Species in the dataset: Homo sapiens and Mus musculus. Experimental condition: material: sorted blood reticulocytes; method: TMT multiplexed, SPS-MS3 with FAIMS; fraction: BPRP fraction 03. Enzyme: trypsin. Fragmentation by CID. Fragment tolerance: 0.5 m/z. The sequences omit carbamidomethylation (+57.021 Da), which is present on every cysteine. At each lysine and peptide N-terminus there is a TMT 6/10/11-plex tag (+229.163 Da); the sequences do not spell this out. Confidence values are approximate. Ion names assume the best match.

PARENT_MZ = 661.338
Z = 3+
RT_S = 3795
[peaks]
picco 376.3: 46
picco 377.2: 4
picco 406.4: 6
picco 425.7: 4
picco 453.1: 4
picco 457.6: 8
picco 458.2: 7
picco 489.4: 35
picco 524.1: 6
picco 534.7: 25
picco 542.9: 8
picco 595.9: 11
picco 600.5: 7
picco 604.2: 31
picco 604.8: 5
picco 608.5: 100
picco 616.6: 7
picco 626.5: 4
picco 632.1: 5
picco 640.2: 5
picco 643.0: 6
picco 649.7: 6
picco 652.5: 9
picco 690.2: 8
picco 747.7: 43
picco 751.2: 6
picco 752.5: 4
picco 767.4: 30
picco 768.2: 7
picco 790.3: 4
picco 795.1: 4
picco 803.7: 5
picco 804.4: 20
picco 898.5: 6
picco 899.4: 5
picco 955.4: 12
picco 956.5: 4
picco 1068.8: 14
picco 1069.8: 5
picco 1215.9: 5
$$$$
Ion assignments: 376.3 (y1), 377.2 (y1 iso1), 457.6 (y5++), 489.4 (y2), 534.7 (b7++), 542.9 (y7++), 604.2 (y3), 608.5 (b8++), 616.6 (y8++), 690.2 (b9++), 747.7 (b10++), 751.2 (b4), 767.4 (y4), 768.2 (y4 iso1), 804.4 (b11++), 898.5 (b5), 955.4 (b6), 956.5 (b6 iso1), 1068.8 (b7), 1069.8 (b7 iso1)
Top candidate: YEDNFGLM[+15.9949]YDLK
Certainty: 99%
Other contenders: none close
Elemental formula: C85[13C]8H138N16[15N]2O27S | Calculated monoisotopic mass: 1980.9909 Da | Intensity explained: 79% | Protein's organism: Mus musculus | Order not fixed by the main ion series: Y1-N4